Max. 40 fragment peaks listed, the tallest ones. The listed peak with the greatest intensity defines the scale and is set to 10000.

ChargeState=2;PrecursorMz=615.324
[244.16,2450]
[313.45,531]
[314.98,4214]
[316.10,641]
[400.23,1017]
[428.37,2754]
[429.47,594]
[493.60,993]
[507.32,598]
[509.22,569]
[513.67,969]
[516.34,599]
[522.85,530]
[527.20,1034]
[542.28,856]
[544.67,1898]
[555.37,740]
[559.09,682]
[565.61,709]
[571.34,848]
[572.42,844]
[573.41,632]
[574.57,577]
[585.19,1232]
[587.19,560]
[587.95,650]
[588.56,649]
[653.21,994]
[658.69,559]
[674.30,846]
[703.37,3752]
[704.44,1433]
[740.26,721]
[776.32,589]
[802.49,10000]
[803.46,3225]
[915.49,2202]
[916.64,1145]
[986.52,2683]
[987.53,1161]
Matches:
#1 DQAIVDENVVK	very high
Modified residues: none | Formula: C52H88N14O20 | Intensity explained: 68% | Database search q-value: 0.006 | Precursor neutral mass: 1228.633 Da | Residues whose order the peaks leave open: D1-Q2, D6-K11
Fragment ions: [(703.37, "y6+"), (802.49, "y7+"), (915.49, "y8+"), (986.52, "y9+"), (244.16, "b2+"), (314.98, "b3+"), (428.37, "b4+"), (527.20, "b5+"), (571.34, "y5-NH3+"), (509.22, "b5-H2O+"), (400.23, "a4+"), (429.47, "b4+ 13C"), (704.44, "y6+ 13C"), (803.46, "y7+ 13C"), (916.64, "y8+ 13C"), (987.53, "y9+ 13C")]

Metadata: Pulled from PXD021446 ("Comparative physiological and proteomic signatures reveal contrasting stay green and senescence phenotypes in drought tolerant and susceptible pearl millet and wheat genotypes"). Organisms in this study: Triticum aestivum and [Pennisetum] glaucum subsp. monodii. Conditions of this sample: extract: total protein, SDS-PAGE pre-fractionated, in-gel tryptic digest. The enzyme used for digestion was trypsin. Which instrument and fragmentation? LTQ Orbitrap Elite and CID. The fragment scans are low resolution (about ±0.5 m/z).